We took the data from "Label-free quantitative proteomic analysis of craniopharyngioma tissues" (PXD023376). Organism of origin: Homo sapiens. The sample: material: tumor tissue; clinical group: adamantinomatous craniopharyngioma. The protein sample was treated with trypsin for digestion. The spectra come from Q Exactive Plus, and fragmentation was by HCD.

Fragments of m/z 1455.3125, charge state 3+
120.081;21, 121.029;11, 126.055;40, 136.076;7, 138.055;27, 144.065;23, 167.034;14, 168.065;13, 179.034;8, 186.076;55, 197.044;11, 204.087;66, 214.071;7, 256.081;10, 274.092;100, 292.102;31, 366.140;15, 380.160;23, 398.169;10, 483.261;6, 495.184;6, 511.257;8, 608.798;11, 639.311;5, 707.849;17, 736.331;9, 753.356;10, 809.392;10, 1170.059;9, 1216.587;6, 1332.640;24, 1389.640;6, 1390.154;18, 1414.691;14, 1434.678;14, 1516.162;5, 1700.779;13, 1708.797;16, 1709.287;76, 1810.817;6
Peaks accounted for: nothing assigned
Shortlist: none found
Precursor neutral mass: 4362.916 Da